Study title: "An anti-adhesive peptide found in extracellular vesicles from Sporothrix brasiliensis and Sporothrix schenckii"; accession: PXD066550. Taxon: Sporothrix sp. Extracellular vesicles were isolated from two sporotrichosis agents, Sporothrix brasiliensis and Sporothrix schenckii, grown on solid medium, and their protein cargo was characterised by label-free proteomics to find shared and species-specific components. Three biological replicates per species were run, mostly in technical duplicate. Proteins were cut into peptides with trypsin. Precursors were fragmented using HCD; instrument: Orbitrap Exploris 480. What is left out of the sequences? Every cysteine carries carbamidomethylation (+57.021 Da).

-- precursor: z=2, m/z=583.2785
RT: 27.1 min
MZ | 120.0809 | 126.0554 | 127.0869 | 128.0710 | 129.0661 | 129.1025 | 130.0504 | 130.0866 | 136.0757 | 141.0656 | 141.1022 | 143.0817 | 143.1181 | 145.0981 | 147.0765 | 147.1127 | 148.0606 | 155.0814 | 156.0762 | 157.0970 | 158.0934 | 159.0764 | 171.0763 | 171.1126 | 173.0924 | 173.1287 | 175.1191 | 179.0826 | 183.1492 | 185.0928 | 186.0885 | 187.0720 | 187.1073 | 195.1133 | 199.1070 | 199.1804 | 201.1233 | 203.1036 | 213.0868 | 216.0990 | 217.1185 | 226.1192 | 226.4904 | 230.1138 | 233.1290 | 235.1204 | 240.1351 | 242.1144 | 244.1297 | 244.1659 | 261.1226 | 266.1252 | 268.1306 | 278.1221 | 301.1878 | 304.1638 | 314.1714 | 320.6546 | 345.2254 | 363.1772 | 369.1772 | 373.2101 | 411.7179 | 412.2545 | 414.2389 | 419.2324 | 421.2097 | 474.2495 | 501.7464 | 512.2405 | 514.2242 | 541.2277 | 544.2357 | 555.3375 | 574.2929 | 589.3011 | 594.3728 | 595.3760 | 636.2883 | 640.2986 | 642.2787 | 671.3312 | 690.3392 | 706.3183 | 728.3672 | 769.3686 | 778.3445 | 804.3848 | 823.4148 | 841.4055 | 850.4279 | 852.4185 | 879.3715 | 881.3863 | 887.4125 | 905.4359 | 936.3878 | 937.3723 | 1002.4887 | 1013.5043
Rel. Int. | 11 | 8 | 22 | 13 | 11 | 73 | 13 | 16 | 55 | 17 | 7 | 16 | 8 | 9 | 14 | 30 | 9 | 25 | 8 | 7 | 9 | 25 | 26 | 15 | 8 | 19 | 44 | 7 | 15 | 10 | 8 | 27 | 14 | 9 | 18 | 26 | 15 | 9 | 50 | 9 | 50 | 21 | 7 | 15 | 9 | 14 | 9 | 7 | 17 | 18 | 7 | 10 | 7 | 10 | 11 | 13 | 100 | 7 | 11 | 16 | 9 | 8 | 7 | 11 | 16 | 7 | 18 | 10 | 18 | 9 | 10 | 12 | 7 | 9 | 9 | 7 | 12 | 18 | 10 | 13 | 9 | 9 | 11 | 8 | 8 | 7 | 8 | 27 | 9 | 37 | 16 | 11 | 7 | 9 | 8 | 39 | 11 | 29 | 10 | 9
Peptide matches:
  YPTNTEDVAR	99%
Modifications: none
Mass error: +1.1 ppm
Matched intensity: 16%
Cleavages seen: 7 of 9
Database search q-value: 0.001
Measured neutral mass: 1164.542 Da
Assignments: 136.0757: imm. Y, 175.1191: y1, 905.4359: y8, 804.3848: y7, 501.7464: y9^2+, 690.3392: y6, 345.2254: y3, 1002.4887: y9, 158.0934: y1-17, 233.1290: a2, 887.4125: y8-18, 261.1226: b2, 589.3011: y5